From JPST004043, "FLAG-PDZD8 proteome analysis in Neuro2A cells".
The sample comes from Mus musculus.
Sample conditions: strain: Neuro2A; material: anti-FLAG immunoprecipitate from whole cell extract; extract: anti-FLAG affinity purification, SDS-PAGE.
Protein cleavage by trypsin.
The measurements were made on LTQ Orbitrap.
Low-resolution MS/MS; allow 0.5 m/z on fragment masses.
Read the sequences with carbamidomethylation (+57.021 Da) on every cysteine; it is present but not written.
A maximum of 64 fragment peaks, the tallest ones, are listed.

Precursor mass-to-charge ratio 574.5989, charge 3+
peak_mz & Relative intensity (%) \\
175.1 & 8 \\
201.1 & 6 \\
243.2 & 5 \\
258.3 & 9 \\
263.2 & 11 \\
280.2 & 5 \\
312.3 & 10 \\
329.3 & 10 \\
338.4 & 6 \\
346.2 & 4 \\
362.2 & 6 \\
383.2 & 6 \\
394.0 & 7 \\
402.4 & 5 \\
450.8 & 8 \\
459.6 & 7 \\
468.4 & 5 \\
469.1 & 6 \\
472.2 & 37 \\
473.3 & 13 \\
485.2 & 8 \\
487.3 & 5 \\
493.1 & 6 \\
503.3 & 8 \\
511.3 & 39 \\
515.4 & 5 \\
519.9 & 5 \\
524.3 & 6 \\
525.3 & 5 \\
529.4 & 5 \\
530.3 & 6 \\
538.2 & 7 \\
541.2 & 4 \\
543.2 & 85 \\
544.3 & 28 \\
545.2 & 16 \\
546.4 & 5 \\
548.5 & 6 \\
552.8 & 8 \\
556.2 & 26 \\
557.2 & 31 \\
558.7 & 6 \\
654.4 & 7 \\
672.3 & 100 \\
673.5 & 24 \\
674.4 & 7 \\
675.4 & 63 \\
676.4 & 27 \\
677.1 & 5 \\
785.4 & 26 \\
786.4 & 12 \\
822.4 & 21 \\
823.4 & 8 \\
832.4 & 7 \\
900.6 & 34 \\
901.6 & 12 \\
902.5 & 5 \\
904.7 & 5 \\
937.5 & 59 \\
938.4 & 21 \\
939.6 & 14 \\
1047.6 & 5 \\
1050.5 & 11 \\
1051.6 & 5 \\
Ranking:
1) TRASCVFDIEACHR [99%]
Monoisotopic mass: 1720.7774 Da
Precursor mass error: -1.4 ppm
Explained intensity: 67%
Protein: PDZ domain-containing protein 8 (Pdzd8, B9EJ80)
Location: 689-702
Interpreted peaks:
- 175.1: y1
- 258.3: b2
- 312.3: y2
- 329.3: b3
- 338.4: b6^2
- 450.8: y7^2
- 472.2: y3
- 473.3: y3 M+1
- 524.3: y8^2
- 543.2: y4
- 544.3: y4 M+1
- 672.3: y5
- 673.5: y5 M+1
- 675.4: b6
- 676.4: b6 M+1
- 785.4: y6
- 786.4: y6 M+1
- 822.4: b7
- 823.4: b7 M+1
- 900.6: y7
- 901.6: y7 M+1
- 937.5: b8
- 938.4: b8 M+1
- 1047.6: y8
- 1050.5: b9
- 1051.6: b9 M+1